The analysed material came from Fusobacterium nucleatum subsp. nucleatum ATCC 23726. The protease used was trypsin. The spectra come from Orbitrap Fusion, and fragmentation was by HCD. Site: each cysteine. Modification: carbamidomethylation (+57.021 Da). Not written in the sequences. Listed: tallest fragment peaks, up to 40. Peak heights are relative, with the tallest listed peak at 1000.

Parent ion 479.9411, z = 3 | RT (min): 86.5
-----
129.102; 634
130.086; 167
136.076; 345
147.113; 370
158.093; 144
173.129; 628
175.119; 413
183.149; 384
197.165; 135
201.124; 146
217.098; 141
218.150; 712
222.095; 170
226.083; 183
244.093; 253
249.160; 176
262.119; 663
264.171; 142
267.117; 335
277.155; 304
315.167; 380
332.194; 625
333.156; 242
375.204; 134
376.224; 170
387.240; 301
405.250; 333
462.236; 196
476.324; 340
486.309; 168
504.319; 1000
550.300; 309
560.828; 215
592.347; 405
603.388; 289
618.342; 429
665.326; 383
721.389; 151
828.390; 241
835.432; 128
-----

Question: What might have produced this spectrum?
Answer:
  KYLVVNEIFNAK (prob. 0.99)

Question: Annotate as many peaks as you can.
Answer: b4 504.319, y2 218.150, int. FN 262.119, y1-H2O 129.102, y3 332.194, y5 592.347, y3-NH3 315.167, y1 147.113, imm(Y) 136.076, a4 476.324, b3 405.250, int. YL 277.155, b3-H2O 387.240, b5 603.388, int. NE 244.093, int. FNA 333.156, y4-NH3 462.236, int. NE-H2O 226.083, int. YL-CO 249.160, int. YLV 376.224, b4-H2O 486.309, y1-NH3 130.086, y6 721.389, y2-NH3 201.124, a2 264.171, int. IFN 375.204, y7 835.432